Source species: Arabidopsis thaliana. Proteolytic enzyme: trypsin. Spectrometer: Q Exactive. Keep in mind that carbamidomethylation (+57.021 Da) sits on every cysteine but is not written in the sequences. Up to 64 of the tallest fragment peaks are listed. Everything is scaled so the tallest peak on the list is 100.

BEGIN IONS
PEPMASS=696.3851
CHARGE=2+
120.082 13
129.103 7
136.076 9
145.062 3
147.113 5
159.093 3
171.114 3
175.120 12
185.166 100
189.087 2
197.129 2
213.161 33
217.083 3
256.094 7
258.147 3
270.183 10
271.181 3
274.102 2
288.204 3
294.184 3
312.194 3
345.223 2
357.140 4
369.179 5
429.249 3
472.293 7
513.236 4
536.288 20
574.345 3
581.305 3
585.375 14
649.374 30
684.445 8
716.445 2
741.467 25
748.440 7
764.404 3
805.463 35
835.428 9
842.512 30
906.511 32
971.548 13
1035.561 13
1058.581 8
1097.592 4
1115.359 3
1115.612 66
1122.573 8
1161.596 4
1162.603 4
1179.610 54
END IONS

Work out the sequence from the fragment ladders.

The precursor, m/z 696.3851 with charge state 2+, has neutral mass 1390.756 Da.

y ladder, starting at 19.018 for water plus a proton, read from the C-terminus:
y1 175.120: +156.102 = R
y2 288.204: +113.084 = L/I
y4 536.288: +248.084 = perhaps M(+15.99) + T (order unknown)
y5 649.374: +113.086 = L/I
y6 748.440: +99.066 = V
y7 805.463: +57.023 = G
y8 906.511: +101.048 = T
y9 1035.561: +129.050 = E
y11 1179.610: +144.049 = perhaps G + S (order unknown)
From the last y ion up to MH+: 212.15 = perhaps L/I + V (order unknown)

b series, reading in from the N-terminus, initial value a proton (1.007):
b2 213.161: +212.154 = perhaps L/I + V (order unknown)
b3 270.183: +57.022 = G

Given the precursor mass, the b ion at 270.183 and the y ion at 1035.561 break bonds that are 87.03 apart: S

Result: {212.154}GSETGVL{248.084}LR, incomplete where a mass is shown. L is written for L/I.

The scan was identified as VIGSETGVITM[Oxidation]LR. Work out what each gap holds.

212.154: VI, 212.152 by calculation
248.084: TM[Oxidation], 248.083 by calculation
Whole peptide: calculated 1390.749 Da, measured 1390.756.

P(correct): 99%
Peak identities: y1 at 175.120, y2 at 288.204, y4 at 536.288, y5 at 649.374, y6 at 748.440, y7 at 805.463, y8 at 906.511, y9 at 1035.561, y11 at 1179.610, b2 at 213.161, b3 at 270.183, y2-NH3 at 271.181, y4-CH4SO at 472.293, y5-CH4SO at 585.375, y6-CH4SO at 684.445, y7-CH4SO at 741.467, y8-CH4SO at 842.512, y11-CH4SO at 1115.612, y11-H2O at 1161.596, y11-H2O^2+ at 581.305, a2 at 185.166, GS internal at 145.062, IG internal at 171.114, SE-CO internal at 189.087, SE internal at 217.083, GSE-H2O internal at 256.094, IGS internal at 258.147, GSE internal at 274.102, y11-H2O 13C at 1162.603